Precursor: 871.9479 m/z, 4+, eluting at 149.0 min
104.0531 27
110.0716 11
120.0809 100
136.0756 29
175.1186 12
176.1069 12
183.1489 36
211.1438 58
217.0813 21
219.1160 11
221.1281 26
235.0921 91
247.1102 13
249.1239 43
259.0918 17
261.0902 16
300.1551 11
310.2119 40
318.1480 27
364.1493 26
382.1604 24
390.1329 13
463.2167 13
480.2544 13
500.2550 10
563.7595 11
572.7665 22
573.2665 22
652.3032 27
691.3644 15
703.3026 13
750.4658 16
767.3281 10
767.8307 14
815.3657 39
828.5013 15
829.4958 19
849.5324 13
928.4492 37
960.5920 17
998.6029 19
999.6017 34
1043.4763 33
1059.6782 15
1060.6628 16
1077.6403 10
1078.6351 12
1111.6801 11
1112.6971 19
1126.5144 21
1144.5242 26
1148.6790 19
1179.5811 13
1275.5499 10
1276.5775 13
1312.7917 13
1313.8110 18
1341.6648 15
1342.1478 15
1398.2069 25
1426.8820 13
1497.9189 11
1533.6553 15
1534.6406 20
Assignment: HTIQGDYIDTMEEIADLVGVRPNILPLVFTD, 90%
Error: +0.8 ppm; Explained intensity: 65%; Bonds covered: 10 of 30; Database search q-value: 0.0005; Measured neutral mass: 3483.762 Da; Termini: one end was not made by the enzyme; Order not shown by the fragments: H1-Q4, G5-D6, M11-E13, I14-L25, P26-V28, T30-D31
Matched peaks: y2 (235.0921), y3 (382.1604), y6 (691.3644), b4 (480.2544), b6 (652.3032), b7 (815.3657), b8 (928.4492), b9 (1043.4763), b10 (1144.5242), b10^2 (572.7665), b13 (1533.6553), b13^2 (767.3281), y2-18 (217.0813), y3-18 (364.1493), y4-18 (463.2167), b10-18 (1126.5144), b10-18^2 (563.7595), internal LP-28 (183.1489), internal LP (211.1438), internal FT-28 (221.1281), internal FT (249.1239), internal EE (259.0918), internal ME (261.0902), internal IAD (300.1551), internal PLV (310.2119), internal MEE (390.1329), Imm-M (104.0531), Imm-H (110.0716), Imm-F (120.0809), Imm-Y (136.0756), b10^2 M+1 (573.2665), b13^2 M+1 (767.8307)

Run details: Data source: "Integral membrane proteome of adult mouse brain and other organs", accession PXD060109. Biological source: Mus musculus. Proteolytic enzyme: trypsin.